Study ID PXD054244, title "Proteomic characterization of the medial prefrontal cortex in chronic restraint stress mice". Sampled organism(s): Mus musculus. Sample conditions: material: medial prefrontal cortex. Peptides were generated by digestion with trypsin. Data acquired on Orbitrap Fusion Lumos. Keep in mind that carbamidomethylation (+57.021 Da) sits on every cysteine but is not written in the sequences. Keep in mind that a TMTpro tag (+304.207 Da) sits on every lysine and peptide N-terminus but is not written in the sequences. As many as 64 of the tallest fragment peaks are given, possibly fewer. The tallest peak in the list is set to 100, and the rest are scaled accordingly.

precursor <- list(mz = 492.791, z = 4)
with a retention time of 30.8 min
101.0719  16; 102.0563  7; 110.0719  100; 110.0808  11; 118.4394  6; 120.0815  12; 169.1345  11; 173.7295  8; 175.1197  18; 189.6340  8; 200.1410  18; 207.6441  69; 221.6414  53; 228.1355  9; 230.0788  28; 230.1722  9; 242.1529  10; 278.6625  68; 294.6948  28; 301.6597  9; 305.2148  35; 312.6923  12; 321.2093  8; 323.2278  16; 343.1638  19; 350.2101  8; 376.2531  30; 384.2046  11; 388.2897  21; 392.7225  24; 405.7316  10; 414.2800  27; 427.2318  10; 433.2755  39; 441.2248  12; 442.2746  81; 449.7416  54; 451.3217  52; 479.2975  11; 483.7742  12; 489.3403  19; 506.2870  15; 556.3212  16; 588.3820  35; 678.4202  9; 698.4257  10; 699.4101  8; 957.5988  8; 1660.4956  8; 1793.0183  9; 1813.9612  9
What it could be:
1. HNLDNLLQQHK, almost certain
Modified residues: only the fixed ones; Formula: C74[13C]14H144N22[15N]4O24; Intensity explained: 66%; Cleavages seen: 7 of 10; Protein: Nuclear receptor corepressor 1 (Ncor1, Q60974); Location: 672-682; Taxon: Mus musculus
Marked peaks:
101.0719  16 immonium Q; 102.0563  7 unassigned; 110.0719  100 immonium H; 110.0808  11 unassigned; 118.4394  6 unassigned; 120.0815  12 unassigned; 169.1345  11 unassigned; 173.7295  8 unassigned; 175.1197  18 unassigned; 189.6340  8 unassigned; 200.1410  18 int. NL-CO; 207.6441  69 unassigned; 221.6414  53 b1²⁺; 228.1355  9 int. NL; 230.0788  28 int. DN; 230.1722  9 unassigned; 242.1529  10 int. LQ; 278.6625  68 b2²⁺; 294.6948  28 y2²⁺; 301.6597  9 unassigned; 305.2148  35 intact tag; 312.6923  12 unassigned; 321.2093  8 unassigned; 323.2278  16 unassigned; 343.1638  19 int. NLD; 350.2101  8 y3-NH3²⁺; 376.2531  30 unassigned; 384.2046  11 b4-NH3²⁺; 388.2897  21 unassigned; 392.7225  24 b4²⁺; 405.7316  10 unassigned; 414.2800  27 a1; 427.2318  10 unassigned; 433.2755  39 unassigned; 441.2248  12 b5-NH3²⁺; 442.2746  81 b1; 449.7416  54 b5²⁺; 451.3217  52 y1; 479.2975  11 y5²⁺; 483.7742  12 unassigned; 489.3403  19 unassigned; 506.2870  15 b6²⁺; 556.3212  16 b2; 588.3820  35 y2; 678.4202  9 unassigned; 698.4257  10 unassigned; 699.4101  8 y3-NH3; 957.5988  8 y5; 1660.4956  8 unassigned; 1793.0183  9 unassigned; 1813.9612  9 unassigned